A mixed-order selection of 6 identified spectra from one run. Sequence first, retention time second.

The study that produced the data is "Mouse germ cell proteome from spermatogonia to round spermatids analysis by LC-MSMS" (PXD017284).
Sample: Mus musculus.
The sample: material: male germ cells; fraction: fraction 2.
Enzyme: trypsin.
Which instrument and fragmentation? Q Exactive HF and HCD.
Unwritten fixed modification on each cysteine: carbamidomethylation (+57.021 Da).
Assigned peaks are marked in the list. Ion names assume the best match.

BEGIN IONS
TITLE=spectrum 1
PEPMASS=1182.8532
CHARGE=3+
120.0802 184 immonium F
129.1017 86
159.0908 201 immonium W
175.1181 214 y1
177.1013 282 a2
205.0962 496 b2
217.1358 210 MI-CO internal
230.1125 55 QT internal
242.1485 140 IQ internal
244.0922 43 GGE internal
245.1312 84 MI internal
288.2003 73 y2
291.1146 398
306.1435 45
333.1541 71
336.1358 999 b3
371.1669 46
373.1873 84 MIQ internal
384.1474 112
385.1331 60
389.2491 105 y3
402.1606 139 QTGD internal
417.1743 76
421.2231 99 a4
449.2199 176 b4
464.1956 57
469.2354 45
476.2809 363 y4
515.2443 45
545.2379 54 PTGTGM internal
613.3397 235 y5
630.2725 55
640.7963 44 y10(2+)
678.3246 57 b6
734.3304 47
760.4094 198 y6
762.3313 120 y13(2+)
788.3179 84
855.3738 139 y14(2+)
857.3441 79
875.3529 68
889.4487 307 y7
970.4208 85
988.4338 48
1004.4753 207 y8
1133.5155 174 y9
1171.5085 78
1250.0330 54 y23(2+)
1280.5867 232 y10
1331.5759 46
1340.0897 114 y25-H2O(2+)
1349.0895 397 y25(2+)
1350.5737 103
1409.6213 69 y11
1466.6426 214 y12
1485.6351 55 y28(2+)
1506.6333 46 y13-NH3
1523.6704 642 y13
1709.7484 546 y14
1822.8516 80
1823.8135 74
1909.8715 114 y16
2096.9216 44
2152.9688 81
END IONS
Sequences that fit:
  GFMIQTGDPTGTGMGGESIWGGEFEDEFHSTLR, near certain, 99%
Elution time: 81.7 minutes

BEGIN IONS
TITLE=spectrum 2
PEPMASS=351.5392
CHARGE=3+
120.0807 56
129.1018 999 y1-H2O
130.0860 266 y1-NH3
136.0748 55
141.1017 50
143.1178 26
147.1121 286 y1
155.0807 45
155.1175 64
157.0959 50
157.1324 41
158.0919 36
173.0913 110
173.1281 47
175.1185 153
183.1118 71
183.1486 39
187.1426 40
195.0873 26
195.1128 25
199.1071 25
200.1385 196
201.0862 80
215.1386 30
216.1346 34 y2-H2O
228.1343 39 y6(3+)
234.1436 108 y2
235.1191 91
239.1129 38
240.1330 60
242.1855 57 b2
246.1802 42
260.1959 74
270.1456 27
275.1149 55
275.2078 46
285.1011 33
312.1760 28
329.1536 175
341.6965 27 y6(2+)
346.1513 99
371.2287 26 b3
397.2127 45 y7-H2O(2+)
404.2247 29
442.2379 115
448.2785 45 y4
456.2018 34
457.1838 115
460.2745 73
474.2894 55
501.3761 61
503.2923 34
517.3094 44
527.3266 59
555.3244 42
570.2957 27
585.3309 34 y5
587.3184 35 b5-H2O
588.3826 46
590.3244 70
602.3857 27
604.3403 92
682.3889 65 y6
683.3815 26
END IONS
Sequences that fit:
  LKEPHTISK, near certain, 99%
Elution time: 14.5 minutes

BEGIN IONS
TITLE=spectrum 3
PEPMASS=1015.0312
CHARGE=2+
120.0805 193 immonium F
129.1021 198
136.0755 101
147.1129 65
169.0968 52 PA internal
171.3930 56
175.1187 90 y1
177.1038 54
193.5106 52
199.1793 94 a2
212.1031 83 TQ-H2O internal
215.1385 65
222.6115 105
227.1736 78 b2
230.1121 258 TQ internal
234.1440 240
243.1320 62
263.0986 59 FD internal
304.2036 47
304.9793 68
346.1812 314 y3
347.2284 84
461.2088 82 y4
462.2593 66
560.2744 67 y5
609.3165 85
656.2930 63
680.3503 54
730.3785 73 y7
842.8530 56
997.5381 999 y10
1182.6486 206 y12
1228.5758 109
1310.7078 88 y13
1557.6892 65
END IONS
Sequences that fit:
  LLFDETQGKPAVAVVDNGR, near certain, 99%
Elution time: 58.5 minutes

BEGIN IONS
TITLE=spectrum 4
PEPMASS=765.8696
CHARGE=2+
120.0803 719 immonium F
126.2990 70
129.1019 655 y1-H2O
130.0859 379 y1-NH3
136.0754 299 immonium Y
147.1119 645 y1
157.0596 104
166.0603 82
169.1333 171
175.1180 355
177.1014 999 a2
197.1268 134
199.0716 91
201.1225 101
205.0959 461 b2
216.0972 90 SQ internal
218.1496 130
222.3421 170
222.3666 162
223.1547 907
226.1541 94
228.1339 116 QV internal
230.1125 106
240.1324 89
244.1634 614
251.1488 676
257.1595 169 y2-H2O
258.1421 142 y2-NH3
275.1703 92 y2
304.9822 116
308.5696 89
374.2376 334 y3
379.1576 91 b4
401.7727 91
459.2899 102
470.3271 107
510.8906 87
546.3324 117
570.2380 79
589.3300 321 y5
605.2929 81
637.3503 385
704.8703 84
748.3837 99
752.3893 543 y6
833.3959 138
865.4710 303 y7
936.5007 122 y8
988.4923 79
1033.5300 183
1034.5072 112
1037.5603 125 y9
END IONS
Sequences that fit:
  GFSSDTALYSQVQK, near certain, 99%
Elution time: 49.1 minutes

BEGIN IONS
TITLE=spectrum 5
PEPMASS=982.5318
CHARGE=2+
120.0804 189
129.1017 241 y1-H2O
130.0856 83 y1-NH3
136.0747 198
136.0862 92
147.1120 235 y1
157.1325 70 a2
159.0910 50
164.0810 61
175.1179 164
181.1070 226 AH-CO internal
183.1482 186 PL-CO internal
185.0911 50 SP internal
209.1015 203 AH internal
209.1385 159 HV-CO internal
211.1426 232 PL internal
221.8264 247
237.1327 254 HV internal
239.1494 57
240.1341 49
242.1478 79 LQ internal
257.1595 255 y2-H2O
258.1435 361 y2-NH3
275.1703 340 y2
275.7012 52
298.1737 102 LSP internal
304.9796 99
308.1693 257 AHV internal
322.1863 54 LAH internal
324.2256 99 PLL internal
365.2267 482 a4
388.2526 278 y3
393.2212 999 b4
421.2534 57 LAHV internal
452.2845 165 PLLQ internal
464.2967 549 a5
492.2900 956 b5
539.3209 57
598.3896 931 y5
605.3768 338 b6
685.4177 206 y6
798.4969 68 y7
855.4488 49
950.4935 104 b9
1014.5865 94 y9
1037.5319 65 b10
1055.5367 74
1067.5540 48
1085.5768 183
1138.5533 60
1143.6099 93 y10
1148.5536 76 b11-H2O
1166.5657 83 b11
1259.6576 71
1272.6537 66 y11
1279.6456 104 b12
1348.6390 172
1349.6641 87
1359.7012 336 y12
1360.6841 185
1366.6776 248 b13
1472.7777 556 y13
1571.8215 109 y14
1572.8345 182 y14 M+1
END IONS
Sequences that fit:
  ALAHVLSEESELSPLLQK, near certain, 99%
Elution time: 69.8 minutes

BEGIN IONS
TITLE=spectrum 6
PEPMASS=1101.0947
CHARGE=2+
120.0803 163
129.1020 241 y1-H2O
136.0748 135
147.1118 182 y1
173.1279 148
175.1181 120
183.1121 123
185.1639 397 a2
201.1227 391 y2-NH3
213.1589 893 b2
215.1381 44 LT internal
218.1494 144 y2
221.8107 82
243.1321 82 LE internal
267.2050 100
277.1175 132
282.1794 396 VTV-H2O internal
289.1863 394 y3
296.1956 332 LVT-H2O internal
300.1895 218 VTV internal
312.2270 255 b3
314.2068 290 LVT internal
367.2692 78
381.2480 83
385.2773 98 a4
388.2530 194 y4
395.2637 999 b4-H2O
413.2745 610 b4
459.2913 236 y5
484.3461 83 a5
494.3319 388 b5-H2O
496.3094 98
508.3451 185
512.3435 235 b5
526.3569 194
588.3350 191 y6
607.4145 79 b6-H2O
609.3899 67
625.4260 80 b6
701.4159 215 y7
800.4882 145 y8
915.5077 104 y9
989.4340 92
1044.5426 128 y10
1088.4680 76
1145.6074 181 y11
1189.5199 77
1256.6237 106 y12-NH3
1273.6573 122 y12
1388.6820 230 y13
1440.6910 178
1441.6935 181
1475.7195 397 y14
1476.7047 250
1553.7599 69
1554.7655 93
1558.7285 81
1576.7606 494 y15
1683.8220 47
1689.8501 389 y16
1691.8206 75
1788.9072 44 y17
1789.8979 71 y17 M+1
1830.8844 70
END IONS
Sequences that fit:
  VLVTVLTSDQTEDVLEAVAAK, near certain, 99%
Elution time: 81.6 minutes